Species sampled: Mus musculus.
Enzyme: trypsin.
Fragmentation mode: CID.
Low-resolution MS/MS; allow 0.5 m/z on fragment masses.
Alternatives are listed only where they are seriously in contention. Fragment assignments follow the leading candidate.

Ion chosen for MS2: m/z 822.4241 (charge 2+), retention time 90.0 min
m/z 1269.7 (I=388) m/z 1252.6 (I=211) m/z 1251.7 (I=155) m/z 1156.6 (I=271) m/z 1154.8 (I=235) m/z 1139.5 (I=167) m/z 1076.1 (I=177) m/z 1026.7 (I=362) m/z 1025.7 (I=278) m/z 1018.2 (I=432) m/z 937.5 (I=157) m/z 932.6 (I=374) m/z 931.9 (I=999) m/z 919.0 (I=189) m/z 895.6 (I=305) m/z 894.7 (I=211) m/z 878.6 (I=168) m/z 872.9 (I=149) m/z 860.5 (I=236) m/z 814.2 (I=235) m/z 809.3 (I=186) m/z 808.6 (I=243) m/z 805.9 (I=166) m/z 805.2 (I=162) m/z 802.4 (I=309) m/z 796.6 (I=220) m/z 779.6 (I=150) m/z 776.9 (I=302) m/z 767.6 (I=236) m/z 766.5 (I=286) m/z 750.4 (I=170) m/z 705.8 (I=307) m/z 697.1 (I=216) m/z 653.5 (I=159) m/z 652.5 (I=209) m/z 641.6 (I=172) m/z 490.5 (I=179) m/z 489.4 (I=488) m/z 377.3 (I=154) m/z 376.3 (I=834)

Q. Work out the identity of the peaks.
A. 376.3: y1, 489.4: y2, 652.5: y3, 766.5: y4, 894.7: y5, 1025.7: y6, 641.6: y8^2+, 705.8: y9^2+, 750.4: b6, 878.6: b7, 860.5: b7-18, 1251.7: b10-17, 377.3: y1 iso1, 490.5: y2 iso1

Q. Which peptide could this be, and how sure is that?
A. SFQQQMQNYLK(tmt)
Reliability: near certain, 99%

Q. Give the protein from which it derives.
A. CD63 antigen (Cd63, P41731), residues 118 to 128.

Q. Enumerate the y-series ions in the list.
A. y1, y2, y3, y4, y5, y6, y8 and y9.

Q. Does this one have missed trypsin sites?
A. No.